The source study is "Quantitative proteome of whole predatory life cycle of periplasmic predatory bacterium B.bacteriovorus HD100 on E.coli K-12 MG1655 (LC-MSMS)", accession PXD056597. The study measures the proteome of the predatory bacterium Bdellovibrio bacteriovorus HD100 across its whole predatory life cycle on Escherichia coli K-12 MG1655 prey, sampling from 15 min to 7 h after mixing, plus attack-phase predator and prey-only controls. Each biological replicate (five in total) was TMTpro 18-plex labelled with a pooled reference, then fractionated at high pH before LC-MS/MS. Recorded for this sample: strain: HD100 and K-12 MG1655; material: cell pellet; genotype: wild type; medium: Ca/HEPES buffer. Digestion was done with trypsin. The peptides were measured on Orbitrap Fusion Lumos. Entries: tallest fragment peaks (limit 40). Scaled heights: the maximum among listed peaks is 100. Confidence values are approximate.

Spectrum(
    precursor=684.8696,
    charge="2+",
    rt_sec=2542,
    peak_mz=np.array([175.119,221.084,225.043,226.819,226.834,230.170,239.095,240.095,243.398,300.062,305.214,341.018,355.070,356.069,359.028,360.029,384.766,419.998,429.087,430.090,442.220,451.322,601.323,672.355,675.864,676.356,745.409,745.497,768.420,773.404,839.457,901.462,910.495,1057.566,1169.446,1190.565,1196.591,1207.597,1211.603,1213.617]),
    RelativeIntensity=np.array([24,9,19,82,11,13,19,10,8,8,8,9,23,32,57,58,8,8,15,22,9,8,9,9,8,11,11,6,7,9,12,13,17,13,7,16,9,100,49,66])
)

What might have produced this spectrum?
[TMTpro]-YQTAAAFHR (99%)

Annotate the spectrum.
175.119  y1
305.214  tag ion
442.220  y3-NH3
601.323  y5
672.355  y6
675.864  precursor-H2O²⁺
676.356  precursor-NH3²⁺
768.420  b4
773.404  y7
839.457  b5
901.462  y8
910.495  b6
1057.566  b7

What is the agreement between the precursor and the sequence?
Error in ppm: -1.8 (calculated m/z 684.8708).

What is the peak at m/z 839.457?
For m/z 839.457, the assignment is b5: the first 5 residues (YQTAA), charge 1+.

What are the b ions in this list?
b4, b5, b6 and b7.

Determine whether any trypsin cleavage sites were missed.
No, none.